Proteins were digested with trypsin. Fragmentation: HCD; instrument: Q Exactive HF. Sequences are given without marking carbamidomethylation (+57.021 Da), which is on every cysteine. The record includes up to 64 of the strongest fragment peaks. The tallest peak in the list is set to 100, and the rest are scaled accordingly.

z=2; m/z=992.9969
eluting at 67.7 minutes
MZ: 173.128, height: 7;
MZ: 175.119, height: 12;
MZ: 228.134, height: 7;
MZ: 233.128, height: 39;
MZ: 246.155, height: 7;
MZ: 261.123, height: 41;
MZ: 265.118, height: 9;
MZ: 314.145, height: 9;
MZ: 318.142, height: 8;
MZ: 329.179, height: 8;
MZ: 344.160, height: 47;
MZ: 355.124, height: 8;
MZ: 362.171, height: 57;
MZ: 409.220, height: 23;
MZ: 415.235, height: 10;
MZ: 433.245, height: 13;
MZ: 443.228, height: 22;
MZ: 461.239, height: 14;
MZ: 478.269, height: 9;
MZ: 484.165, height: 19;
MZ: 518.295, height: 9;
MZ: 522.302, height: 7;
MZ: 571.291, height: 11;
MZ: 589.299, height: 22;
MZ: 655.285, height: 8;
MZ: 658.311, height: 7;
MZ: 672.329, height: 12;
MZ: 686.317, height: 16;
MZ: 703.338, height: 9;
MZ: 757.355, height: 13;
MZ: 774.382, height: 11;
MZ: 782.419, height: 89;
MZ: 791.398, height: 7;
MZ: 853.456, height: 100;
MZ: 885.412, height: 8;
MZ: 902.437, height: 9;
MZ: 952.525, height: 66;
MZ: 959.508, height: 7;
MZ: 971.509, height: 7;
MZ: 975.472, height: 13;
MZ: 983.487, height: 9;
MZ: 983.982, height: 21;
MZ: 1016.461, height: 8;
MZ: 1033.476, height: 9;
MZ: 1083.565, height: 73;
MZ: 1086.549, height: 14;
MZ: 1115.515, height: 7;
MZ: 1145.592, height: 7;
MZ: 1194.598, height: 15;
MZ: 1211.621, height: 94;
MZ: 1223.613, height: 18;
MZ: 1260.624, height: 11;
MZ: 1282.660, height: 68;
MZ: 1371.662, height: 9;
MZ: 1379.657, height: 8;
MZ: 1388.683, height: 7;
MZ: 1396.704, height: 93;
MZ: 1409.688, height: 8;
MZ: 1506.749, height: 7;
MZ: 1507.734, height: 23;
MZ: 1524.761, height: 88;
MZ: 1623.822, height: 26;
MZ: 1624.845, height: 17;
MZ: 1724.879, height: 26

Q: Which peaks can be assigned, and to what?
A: 175.12 y1, 246.16 y2, 409.22 y3, 522.30 y4, 782.42 y6, 853.46 y7, 952.53 y8, 1083.57 y9, 1211.62 y10, 1282.66 y11, 1396.70 y12, 1524.76 y13, 1623.82 y14, 1724.88 y15, 261.12 b2, 362.17 b3, 461.24 b4, 589.30 b5, 703.34 b6, 774.38 b7, 902.44 b8, 1033.48 b9, 1194.60 y10-NH3, 1507.73 y13-NH3, 344.16 b3-H2O, 443.23 b4-H2O, 571.29 b5-H2O, 686.32 b6-NH3, 757.36 b7-NH3, 885.41 b8-NH3, 1115.52 b10-NH3, 233.13 a2, 433.25 a4, 228.13 VQ internal, 265.12 YT internal, 314.15 QNA internal, 329.18 TVQ internal

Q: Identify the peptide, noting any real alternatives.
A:
1. PYTVQNAQMVAPYIYAR | very strong

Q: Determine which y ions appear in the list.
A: y1, y2, y3, y4, y6, y7, y8, y9, y10, y11, y12, y13, y14 and y15.